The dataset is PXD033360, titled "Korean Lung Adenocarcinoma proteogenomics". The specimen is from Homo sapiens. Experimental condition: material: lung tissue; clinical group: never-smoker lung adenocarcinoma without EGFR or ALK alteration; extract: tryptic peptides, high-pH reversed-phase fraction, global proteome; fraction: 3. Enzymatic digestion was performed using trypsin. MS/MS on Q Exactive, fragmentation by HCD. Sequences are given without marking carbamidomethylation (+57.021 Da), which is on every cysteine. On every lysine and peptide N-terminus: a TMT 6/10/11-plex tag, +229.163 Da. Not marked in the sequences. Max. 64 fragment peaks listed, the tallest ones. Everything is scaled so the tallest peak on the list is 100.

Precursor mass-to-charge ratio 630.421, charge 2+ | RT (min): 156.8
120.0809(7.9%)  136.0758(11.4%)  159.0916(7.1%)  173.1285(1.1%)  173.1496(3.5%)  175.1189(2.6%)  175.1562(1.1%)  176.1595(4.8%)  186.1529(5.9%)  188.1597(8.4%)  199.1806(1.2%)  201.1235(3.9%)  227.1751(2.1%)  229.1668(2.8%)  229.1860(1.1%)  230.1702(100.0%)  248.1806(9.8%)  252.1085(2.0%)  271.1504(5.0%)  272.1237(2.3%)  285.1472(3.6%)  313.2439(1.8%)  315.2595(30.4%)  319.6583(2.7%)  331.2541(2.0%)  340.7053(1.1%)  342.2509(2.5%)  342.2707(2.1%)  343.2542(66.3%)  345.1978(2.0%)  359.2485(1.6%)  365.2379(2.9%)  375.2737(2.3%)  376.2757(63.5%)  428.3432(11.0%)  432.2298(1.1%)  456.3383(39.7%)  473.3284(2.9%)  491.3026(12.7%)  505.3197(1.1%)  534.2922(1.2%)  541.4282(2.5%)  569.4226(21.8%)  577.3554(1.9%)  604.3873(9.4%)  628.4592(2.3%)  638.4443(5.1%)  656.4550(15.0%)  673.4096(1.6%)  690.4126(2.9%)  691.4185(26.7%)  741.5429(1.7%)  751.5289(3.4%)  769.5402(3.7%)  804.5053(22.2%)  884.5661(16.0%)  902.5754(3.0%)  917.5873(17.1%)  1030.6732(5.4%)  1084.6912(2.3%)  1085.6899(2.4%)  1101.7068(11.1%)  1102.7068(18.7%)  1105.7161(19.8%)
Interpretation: LLISLDK (prob. 75%); else LILSLDK (prob. 10%); else ILLSLDK (prob. 10%)
Leucine and isoleucine cannot be told apart here.
Observed mass: 1258.827 Da
Marked peaks under the best match: 376.28 [y1], 491.30 [y2], 604.39 [y3], 691.42 [y4], 804.51 [y5], 917.59 [y6], 343.25 [b1], 456.34 [b2], 569.42 [b3], 656.46 [b4], 769.54 [b5], 884.57 [b6], 359.25 [y1-NH3], 673.41 [y4-H2O], 638.44 [b4-H2O], 751.53 [b5-H2O], 315.26 [a1], 428.34 [a2], 541.43 [a3], 628.46 [a4], 741.54 [a5], 173.13 [internal IS-CO], 199.18 [internal LI-CO], 201.12 [internal IS], 227.18 [internal LI], 230.17 [intact tag]